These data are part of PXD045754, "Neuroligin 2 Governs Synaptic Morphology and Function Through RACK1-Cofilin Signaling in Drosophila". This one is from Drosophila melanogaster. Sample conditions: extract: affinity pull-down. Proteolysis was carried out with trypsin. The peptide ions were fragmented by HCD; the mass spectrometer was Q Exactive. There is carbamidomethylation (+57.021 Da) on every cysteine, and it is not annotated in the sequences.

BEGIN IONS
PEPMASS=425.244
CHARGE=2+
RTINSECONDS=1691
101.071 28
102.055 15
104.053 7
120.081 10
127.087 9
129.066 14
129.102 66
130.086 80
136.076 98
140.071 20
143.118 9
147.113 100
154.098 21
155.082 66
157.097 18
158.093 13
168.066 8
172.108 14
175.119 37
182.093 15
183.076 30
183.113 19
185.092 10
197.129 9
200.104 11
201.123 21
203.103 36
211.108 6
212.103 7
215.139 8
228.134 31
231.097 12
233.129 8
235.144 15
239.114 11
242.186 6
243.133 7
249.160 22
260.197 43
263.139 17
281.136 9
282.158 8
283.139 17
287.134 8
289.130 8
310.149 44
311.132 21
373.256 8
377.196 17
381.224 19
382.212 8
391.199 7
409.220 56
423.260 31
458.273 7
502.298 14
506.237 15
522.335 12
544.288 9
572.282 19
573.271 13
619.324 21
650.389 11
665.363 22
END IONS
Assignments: y1 +K = 147.113, y2 +L = 260.197, y3 +Y = 423.260, y4 +V = 522.335, y6 +GA = 650.389, b2 +QA = 200.104, y1-H2O = 129.102, y1-NH3 = 130.086, y2-H2O = 242.186, b2-H2O = 182.093, b2-NH3 = 183.076, b3-H2O = 239.114, b4-H2O = 310.149, b4-NH3 = 311.132, b5-H2O = 409.220, b6-H2O = 572.282, b6-NH3 = 573.271, a1 = 101.071, a2 = 172.108, internal AG = 129.066, internal GAV = 228.134, internal VY-CO = 235.144, internal VY = 263.139, internal GAVY = 391.199, Imm-Y = 136.076
Candidate peptides:
- QAGAVYLK 99%
Modified residues: none
Elemental formula: C39H64N10O11
Monoisotopic mass: 848.4756 Da
Intensity explained: 57%
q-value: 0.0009
Source protein: GH01576p (msk, Q86NK4)
Residues: 56-63
Taxon: Drosophila melanogaster
Stretches of unproven order: Q1-A2, G3-A4